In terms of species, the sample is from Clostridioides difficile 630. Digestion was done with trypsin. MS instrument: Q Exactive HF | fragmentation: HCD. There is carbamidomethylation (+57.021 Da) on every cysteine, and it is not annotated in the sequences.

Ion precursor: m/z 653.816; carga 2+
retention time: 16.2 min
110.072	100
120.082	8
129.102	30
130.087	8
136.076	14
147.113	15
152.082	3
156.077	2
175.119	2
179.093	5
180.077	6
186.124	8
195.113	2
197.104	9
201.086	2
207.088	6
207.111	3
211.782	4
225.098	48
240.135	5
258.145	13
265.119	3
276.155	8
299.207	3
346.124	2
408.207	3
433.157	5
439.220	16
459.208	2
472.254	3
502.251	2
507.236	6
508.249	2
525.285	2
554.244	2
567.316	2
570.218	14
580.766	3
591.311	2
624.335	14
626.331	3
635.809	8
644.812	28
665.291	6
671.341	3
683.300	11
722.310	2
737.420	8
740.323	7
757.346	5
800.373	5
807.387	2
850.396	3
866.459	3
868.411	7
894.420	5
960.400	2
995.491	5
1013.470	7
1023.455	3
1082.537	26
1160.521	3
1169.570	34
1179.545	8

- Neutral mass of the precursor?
  That works out to 1305.617 Da: (m/z − 1.00728) × 2.

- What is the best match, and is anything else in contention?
  * HSSEEIGKYEK, 99%

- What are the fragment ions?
  imm(H) at 110.072 | y1-H2O at 129.102 | y1-NH3 at 130.087 | imm(Y) at 136.076 | y1 at 147.113 | int GK at 186.124 | a2 at 197.104 | b2-H2O at 207.088 | b2 at 225.098 | y2-H2O at 258.145 | y2 at 276.155 | int IGK at 299.207 | int SEE at 346.124 | int SSEE at 433.157 | y3 at 439.220 | int SEEI at 459.208 | b9-H2O++ at 507.236 | y4 at 567.316 | b5 at 570.218 | b10++ at 580.766 | y5 at 624.335 | precursor-H2O++ at 644.812 | b6-H2O at 665.291 | b6 at 683.300 | b7-H2O at 722.310 | y6 at 737.420 | b7 at 740.323 | y7 at 866.459 | b8 at 868.411 | b9-H2O at 1013.470 | y9 at 1082.537 | b10 at 1160.521 | y10 at 1169.570

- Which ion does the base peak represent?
  m/z 110.072 = imm(H); the immonium ion of histidine.

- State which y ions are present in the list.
  y1, y2, y3, y4, y5, y6, y7, y9 and y10.

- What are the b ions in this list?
  b2, b5, b6, b7, b8 and b10.